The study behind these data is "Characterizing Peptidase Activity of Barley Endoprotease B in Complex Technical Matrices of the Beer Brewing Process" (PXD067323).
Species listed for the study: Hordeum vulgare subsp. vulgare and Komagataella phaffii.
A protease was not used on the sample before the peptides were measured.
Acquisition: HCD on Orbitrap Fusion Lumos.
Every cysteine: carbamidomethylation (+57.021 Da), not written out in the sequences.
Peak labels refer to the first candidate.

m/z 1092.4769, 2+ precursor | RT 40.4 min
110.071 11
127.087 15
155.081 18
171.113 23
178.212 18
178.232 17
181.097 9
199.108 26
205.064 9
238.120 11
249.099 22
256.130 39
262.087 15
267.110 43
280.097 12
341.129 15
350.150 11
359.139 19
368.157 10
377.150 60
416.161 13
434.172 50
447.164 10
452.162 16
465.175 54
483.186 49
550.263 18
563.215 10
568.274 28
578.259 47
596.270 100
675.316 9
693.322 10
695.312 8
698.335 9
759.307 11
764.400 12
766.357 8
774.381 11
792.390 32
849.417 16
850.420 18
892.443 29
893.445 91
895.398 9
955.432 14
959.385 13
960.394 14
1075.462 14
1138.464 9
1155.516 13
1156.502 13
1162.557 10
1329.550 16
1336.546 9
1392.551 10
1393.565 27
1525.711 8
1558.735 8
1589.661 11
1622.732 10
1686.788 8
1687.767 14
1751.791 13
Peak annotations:
280.097,y2 +TC
377.150,y3 +P
434.172,y4 +G
563.215,y5 +E
1392.551,y15
267.110,b2 +EH
368.157,b3 +T
483.186,b4 +D
596.270,b5 +L
693.322,b6 +P
792.390,b7 +V
849.417,b8 +G
262.087,y2-H2O
359.139,y3-H2O
416.161,y4-H2O
249.099,b2-H2O
350.150,b3-H2O
465.175,b4-H2O
578.259,b5-H2O
675.316,b6-H2O
774.381,b7-H2O
1686.788,b18-CH4SO
895.398,b19-H2O²⁺
568.274,a5
764.400,a7
127.087,internal GP-CO
155.081,internal GP
171.113,internal PT-CO
181.097,internal PT-H2O
199.108,internal PT
205.064,internal GM(ox)
238.120,internal GPT-H2O
256.130,internal GPT
110.071,imm(H)
Peptide call: EHTDLPVGPTGGM(ox)GGQAEGPTC
Match confidence: 99%
Next best: none in contention
Chemical formula: C88H138N26O35S2 | Theoretical neutral mass: 2182.9259 Da | Mass error: +6.1 ppm | Bond coverage: 11 of 21 | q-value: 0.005 | Precursor neutral mass: 2182.939 Da | Residues whose order the peaks leave open: E1-H2, P9-A17, T21-C22